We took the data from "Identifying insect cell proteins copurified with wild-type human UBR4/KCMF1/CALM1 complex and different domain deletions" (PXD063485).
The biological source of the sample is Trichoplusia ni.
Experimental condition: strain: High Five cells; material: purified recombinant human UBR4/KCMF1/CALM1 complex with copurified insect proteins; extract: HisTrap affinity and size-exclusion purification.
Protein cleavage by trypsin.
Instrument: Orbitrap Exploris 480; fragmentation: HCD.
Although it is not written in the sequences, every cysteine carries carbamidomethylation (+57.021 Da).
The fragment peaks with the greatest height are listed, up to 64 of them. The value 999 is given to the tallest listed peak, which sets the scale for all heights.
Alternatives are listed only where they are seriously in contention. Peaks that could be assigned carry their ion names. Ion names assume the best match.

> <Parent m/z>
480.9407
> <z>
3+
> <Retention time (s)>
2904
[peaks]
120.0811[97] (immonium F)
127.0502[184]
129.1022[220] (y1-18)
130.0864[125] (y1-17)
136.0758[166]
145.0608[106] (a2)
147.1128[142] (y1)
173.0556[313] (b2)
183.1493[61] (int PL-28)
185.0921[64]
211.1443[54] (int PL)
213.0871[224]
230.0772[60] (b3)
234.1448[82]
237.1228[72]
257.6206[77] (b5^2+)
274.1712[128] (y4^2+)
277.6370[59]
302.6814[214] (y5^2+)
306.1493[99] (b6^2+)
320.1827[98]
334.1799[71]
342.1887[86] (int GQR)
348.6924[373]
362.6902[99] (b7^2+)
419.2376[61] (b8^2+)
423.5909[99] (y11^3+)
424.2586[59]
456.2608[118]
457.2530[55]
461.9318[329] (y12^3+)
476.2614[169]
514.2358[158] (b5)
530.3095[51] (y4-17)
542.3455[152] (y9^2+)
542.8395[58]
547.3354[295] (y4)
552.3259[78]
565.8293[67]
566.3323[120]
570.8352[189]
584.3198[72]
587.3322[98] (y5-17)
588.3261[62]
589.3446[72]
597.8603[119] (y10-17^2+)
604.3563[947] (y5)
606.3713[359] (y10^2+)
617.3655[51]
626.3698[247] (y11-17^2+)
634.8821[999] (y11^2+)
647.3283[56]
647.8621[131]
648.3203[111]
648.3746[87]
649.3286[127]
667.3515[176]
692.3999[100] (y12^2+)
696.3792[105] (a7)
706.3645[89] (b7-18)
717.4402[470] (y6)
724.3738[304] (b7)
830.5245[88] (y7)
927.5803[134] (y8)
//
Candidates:
1. GN(+0.98)GQRPLLGPRFK, probability 0.98
Modified residues: deamidation on N2
Calculated monoisotopic mass: 1439.7997 Da
Intensity explained: 69%
Bonds covered: 10 of 12
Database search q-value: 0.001
From protein: Bifunctional UDP-N-acetylglucosamine transferase and deubiquitinase ALG13 (LOC113500182, A0A7E5W7U2)
Observed mass: 1439.800 Da